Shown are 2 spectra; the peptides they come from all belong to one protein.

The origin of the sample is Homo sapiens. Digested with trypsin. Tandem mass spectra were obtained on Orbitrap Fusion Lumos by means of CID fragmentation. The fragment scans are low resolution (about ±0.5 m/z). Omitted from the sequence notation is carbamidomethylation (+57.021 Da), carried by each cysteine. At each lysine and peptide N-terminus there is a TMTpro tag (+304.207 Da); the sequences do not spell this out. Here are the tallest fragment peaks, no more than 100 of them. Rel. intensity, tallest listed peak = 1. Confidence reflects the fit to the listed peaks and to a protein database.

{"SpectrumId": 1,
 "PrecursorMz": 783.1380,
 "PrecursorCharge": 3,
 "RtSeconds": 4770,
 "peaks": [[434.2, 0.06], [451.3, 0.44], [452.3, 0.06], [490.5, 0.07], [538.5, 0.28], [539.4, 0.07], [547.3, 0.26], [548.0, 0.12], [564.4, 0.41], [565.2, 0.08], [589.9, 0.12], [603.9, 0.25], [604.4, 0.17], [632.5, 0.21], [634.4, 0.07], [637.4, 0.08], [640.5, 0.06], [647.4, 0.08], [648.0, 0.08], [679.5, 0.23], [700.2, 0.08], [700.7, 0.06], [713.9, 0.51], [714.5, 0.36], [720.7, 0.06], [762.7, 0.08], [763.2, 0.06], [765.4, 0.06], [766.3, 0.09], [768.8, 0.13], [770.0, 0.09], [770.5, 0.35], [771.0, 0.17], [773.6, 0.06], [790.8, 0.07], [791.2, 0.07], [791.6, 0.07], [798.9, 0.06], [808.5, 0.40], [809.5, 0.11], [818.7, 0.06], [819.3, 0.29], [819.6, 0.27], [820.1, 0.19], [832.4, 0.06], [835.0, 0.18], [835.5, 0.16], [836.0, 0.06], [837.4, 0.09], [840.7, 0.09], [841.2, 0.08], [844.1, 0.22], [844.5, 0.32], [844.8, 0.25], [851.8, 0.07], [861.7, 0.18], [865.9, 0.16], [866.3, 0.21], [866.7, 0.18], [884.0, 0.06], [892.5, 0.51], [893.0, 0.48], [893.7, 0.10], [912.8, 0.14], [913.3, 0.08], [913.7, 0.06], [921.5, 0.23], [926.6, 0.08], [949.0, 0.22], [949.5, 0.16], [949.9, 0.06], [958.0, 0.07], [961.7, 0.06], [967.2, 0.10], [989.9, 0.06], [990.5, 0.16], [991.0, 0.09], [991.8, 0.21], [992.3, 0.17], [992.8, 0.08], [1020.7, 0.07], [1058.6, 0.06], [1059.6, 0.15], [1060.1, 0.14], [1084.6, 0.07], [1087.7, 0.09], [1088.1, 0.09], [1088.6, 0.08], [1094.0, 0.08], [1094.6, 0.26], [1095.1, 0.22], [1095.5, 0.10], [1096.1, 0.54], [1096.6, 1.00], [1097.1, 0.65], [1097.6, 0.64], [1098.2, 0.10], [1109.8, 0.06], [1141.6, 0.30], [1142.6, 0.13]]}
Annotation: 713.9 (b7++); 892.5 (b10++); 451.3 (y1); 564.4 (y2); 808.5 (y4); 770.5 (b8++); 1141.6 (y7); 547.3 (b4++ or y2-NH3); 603.9 (b5++); 679.5 (y3); 921.5 (y5); 632.5 (b6++); 835.0 (b9++); 1142.6 (y7 isotope); 809.5 (y4 isotope); 1084.6 (y6); 961.7 (b3-H2O); 434.2 (b1); 452.3 (y1 isotope)
Peptide call: EKLNIGYIEDLK [0.99]

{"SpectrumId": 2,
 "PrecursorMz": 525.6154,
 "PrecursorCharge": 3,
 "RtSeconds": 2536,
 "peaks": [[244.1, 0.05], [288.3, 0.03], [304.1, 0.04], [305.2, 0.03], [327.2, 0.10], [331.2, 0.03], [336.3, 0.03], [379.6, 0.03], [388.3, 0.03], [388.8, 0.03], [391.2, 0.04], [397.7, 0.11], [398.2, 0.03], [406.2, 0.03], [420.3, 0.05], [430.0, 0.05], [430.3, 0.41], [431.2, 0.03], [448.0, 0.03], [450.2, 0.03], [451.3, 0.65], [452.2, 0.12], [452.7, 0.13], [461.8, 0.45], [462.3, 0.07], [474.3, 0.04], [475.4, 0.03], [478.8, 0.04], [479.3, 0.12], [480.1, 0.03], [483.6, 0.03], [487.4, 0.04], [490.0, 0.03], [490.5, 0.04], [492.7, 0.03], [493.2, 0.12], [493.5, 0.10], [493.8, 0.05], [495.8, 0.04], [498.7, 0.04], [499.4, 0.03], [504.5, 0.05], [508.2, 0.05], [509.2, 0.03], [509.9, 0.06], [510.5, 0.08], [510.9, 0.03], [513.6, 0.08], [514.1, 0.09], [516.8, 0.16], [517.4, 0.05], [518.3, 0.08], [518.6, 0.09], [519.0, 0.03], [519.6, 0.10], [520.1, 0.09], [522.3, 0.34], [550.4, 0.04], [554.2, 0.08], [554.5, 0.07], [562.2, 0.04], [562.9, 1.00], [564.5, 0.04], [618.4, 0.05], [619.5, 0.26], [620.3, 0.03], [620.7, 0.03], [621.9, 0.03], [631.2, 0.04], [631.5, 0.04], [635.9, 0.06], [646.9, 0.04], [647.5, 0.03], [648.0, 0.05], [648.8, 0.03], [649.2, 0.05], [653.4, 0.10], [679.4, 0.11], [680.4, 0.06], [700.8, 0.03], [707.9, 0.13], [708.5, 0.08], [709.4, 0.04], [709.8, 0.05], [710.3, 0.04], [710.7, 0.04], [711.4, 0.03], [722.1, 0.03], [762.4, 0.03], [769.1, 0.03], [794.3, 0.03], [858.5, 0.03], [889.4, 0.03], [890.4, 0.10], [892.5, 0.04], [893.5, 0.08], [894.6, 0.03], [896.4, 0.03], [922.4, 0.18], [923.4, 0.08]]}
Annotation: 562.9 (b8++); 451.3 (y1); 461.8 (b6++); 522.3 (y2); 922.4 (b6); 452.7 (b6-H2O++); 452.2 (y1 isotope); 679.4 (b4); 397.7 (b5++); 519.6 (p-H2O+++); 653.4 (y3); 327.2 (y3++); 518.3 (b7-H2O++); 923.4 (b6 isotope); 680.4 (b4 isotope); 550.4 (b3); 896.4 (y5)
Peptide call: GSTEDQMAK [0.99]

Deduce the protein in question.
Plasminogen activator inhibitor 2 (SERPINB2, P05120).

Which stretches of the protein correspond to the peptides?
GSTEDQMAK (48-56), EKLNIGYIEDLK (239-250).

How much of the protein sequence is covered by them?
They account for 21 of the protein's 415 residues (5%).